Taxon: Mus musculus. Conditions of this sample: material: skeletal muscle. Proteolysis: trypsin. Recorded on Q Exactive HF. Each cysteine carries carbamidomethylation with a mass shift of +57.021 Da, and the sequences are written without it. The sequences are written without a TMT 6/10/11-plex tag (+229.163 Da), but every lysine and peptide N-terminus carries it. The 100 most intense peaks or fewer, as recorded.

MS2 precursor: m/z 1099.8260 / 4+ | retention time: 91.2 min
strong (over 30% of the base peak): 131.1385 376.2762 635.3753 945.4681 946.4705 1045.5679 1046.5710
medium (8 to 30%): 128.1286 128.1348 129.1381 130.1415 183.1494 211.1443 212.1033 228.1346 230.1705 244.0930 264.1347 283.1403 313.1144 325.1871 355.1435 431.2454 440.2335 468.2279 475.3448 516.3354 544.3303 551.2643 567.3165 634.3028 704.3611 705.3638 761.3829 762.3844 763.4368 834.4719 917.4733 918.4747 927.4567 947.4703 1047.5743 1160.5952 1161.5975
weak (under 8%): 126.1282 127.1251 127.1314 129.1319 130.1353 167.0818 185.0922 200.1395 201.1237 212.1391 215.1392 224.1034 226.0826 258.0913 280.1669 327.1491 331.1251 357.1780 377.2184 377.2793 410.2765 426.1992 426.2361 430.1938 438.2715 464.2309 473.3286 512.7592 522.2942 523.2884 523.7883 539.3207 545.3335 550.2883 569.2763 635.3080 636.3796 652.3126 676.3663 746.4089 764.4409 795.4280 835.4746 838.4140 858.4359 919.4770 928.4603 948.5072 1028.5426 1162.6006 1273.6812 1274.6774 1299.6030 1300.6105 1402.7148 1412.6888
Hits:
- SGGICGPSPPCITTVSVNESLLTPLNLEIDPNAQCVK 0.99
Elemental formula: C183[13C]8H317N47[15N]2O62S3 | Theoretical neutral mass: 4395.2530 Da | Precursor error: +5.0 ppm | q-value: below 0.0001 | Observed mass: 4395.275 Da
Peak assignments: 376.2762 = y1 +K, 475.3448 = y2 +V, 635.3753 = y3 +C, 763.4368 = y4 +Q, 834.4719 = y5 +A, 948.5072 = y6 +N, 1045.5679 = y7 +P, 523.2884 = y7²⁺, 1160.5952 = y8 +D, 1273.6812 = y9 +I, 1402.7148 = y10 +E, 431.2454 = b3 +SGG, 544.3303 = b4 +I, 704.3611 = b5 +C, 761.3829 = b6 +G, 858.4359 = b7 +P, 945.4681 = b8 +S, 1299.6030 = b11 +PPC, 1412.6888 = b12 +I, 746.4089 = y4-NH3, 1028.5426 = y7-NH3, 927.4567 = b8-H2O, 516.3354 = a4, 676.3663 = a5, 917.4733 = a8, 167.0818 = PS-H2O internal, 183.1494 = PL-CO internal, 185.0922 = PS internal, 200.1395 = LN-CO internal, 201.1237 = TV internal, 211.1443 = PL internal, 212.1033 = PN internal, 215.1392 = IT internal, 226.0826 = NE-H2O internal, 228.1346 = LN internal, 244.0930 = NE internal, 258.0913 = PC internal, 283.1403 = PNA internal, 313.1144 = NES-H2O internal, 325.1871 = PLN internal, 331.1251 = NES internal, 355.1435 = PPC internal, 357.1780 = NLE internal, 426.2361 = TPLN internal, 430.1938 = SVNE internal, 438.2715 = PLNL internal, 468.2279 = PPCI internal, 567.3165 = PLNLE internal, 569.2763 = PPCIT internal, 652.3126 = PSPPCI internal, 230.1705 = intact tag, 126.1282 = reporter, 127.1251 = reporter, 127.1314 = reporter, 128.1286 = reporter, 128.1348 = reporter, 129.1319 = reporter, 129.1381 = reporter, 130.1353 = reporter, 130.1415 = reporter, 131.1385 = reporter, 377.2793 = y1 isotope, 523.7883 = y7²⁺ isotope, 545.3335 = b4 isotope, 636.3796 = y3 isotope, 705.3638 = b5 isotope, 762.3844 = b6 isotope, 764.4409 = y4 isotope, 835.4746 = y5 isotope, 918.4747 = a8 isotope, 919.4770 = a8 2nd isotope, 928.4603 = b8-H2O isotope, 946.4705 = b8 isotope, 947.4703 = b8 2nd isotope, 1046.5710 = y7 isotope, 1047.5743 = y7 2nd isotope, 1161.5975 = y8 isotope, 1162.6006 = y8 2nd isotope, 1274.6774 = y9 isotope, 1300.6105 = b11 isotope